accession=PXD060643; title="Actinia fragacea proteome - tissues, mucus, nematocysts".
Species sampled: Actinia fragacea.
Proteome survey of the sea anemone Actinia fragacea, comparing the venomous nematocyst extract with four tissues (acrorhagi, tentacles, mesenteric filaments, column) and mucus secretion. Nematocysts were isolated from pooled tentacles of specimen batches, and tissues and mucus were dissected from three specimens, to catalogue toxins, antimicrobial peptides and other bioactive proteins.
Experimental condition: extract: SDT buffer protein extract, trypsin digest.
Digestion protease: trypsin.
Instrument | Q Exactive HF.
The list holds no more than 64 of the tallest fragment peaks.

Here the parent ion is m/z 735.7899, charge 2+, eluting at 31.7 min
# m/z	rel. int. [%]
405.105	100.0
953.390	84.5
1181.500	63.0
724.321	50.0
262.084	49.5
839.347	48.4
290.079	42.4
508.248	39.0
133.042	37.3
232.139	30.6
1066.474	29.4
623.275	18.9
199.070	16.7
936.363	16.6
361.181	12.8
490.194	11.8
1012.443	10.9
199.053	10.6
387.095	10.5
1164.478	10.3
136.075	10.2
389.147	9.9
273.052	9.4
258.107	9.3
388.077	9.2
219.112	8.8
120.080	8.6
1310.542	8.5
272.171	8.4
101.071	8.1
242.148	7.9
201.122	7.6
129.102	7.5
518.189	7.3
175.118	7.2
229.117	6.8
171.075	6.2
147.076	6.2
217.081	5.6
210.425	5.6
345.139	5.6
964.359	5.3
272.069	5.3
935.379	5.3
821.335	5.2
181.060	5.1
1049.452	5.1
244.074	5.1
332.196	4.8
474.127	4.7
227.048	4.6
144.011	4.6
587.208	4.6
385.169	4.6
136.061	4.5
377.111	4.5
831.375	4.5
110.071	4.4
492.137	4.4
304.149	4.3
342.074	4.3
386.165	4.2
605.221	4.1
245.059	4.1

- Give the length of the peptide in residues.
  Residues: 12.

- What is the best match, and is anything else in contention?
  1. C(+57.02)EDLNDTDFEGR: 0.90

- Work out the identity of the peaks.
  175.118 y1
232.139 y2
361.181 y3
508.248 y4
623.275 y5
724.321 y6
839.347 y7
953.390 y8
1066.474 y9
1181.500 y10
1310.542 y11
290.079 b2
405.105 b3
518.189 b4
821.335 y7-18
935.379 y8-18
936.363 y8-17
1049.452 y9-17
1164.478 y10-17
272.069 b2-18
387.095 b3-18
133.042 a1
262.084 a2
377.111 a3
490.194 a4
199.070 int. DT-18
201.122 int. DL-28
217.081 int. DT
229.117 int. DL
120.080 imm F

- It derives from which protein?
  Glycine-rich RNA-binding protein-like isoform X1 (LOC116299049, A0A6P8I4P7, Actinia tenebrosa), residues 63 to 74; number of other genes with the same peptide: 1.

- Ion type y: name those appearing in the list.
  y1, y2, y3, y4, y5, y6, y7, y8, y9, y10 and y11.

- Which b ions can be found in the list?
  b2, b3 and b4.